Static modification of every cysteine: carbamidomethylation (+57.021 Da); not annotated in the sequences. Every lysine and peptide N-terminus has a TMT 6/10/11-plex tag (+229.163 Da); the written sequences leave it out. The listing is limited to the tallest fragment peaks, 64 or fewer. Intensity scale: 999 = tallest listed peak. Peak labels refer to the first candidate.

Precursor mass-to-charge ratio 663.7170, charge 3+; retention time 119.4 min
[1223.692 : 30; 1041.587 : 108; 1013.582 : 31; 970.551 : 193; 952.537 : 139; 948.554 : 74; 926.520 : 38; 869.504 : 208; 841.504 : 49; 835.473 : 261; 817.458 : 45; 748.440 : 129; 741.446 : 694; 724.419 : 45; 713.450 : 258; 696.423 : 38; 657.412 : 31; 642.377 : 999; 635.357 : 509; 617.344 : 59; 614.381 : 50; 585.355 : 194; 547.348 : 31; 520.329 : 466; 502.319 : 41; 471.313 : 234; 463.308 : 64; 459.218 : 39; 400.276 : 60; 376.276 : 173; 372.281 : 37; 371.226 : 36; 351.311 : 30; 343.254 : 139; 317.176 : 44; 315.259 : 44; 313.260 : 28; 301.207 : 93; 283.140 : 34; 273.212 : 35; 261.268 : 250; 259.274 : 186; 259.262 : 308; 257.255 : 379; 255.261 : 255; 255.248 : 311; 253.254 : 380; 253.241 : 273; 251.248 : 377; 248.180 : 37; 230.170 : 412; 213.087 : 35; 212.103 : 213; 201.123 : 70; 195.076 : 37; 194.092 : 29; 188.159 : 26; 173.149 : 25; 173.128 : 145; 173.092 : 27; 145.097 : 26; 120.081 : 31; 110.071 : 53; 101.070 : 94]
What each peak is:
- b4, 642.377
- b5, 741.446
- y4, 635.357
- y3, 520.329
- tag ion, 230.170
- y6, 835.473
- a5, 713.450
- b2, 471.313
- b6, 869.504
- b3, 585.355
- b7, 970.551
- y1, 376.276
- int(IS-28), 173.128
- b7-18, 952.537
- b1, 343.254
- y5, 748.440
- b8, 1041.587
- Imm-Q, 101.070
- y7, 948.554
- int(IS), 201.123
- y2, 463.308
- y4-18, 617.344
- a4, 614.381
- a6, 841.504
- b5-17, 724.419
- y6-18, 817.458
- a1, 315.259
- y3-18, 502.319
- b10-18, 1223.692
- int(TA), 173.092
- int(TA-28), 145.097
Ranking:
1. IQNGVQTAISIDGSK (firm, 99%)
Precursor mass error: -0.8 ppm | From protein: Hemicentin (MGAL_10B047027, A0A8B6FU41) | Protein's organism: Mytilus galloprovincialis | Neutral mass: 1988.129 Da | Order not fixed by the main ion series: none

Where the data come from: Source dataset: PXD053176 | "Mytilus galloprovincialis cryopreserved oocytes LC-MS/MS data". This sample is of Mytilus galloprovincialis origin. Protease: trypsin. Recorded on LTQ Orbitrap Elite.